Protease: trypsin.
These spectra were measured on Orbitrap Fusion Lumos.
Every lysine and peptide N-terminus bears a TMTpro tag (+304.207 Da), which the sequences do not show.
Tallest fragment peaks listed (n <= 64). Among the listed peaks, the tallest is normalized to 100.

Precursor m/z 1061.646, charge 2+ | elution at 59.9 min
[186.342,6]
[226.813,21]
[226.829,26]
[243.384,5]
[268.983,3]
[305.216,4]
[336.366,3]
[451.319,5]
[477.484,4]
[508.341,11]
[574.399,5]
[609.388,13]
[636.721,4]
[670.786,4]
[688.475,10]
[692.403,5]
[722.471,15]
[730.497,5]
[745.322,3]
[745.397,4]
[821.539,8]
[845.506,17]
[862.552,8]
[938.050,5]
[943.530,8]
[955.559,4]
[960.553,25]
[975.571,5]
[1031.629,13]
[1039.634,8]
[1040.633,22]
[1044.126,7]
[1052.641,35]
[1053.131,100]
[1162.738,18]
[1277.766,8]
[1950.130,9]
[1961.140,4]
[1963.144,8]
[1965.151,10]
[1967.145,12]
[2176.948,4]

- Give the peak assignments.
  y1 = 451.319; y2 = 508.341; y3 = 609.388; y4 = 722.471; y5 = 821.539; y8 = 1162.738; y9 = 1277.766; b2 = 574.399; b3 = 730.497; b5 = 960.553; b5-NH3 = 943.530; b9-NH3(2+) = 692.403; prec-H2O(2+) = 1052.641; prec-NH3(2+) = 1053.131; intact tag = 305.216

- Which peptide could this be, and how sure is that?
  1) IRRDDEVIVLTGK, 99%

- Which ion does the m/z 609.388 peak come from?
  The ion observed at m/z 609.388 is y3. It represents the last 3 residues (TGK), charge 1+.

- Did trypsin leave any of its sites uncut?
  Cleavage was missed after R2 and R3, for a total of 2.

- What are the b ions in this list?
  b2, b3 and b5.